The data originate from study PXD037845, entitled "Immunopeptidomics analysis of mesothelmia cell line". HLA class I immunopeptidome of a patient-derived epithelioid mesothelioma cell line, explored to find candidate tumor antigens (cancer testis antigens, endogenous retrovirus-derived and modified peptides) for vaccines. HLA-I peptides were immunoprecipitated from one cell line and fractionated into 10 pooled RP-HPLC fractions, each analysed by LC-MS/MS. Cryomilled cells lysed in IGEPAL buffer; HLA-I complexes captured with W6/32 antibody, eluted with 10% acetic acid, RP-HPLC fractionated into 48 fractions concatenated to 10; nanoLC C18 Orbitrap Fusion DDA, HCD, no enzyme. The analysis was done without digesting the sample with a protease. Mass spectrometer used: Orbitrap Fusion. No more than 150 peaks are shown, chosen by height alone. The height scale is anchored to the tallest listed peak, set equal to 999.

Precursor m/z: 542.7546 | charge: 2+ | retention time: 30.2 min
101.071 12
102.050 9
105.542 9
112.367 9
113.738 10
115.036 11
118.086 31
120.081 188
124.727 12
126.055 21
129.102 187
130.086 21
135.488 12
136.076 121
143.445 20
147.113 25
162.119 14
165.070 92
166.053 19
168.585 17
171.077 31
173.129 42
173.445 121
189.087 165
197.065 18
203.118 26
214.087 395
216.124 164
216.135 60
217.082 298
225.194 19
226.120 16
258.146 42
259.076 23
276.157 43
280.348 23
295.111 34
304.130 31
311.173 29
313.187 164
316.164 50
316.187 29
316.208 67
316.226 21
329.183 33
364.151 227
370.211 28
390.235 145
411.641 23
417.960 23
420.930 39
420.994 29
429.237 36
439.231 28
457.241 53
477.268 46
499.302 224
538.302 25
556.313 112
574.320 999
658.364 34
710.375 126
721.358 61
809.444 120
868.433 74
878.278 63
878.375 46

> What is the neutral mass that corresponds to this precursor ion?
Neutral mass: 1083.495 Da; formula: (m/z − 1.00728) × 2.

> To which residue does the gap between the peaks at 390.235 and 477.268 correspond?
Spacing 87.033 -> serine (S), residue mass 87.032.

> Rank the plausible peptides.
SEFM[Oxidation]PSKGSV [99%]

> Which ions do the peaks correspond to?
118.086 is y1, 390.235 is y4, 477.268 is y5, 574.320 is y6, 721.358 is y7, 868.433 is y8, 217.082 is b2, 364.151 is b3, 556.313 is y6-H2O, 189.087 is a2, 216.135 is int SK, 295.111 is int FM[Oxidation], 313.187 is int PSK, 370.211 is int PSKG, 457.241 is int PSKGS, 120.081 is imm. F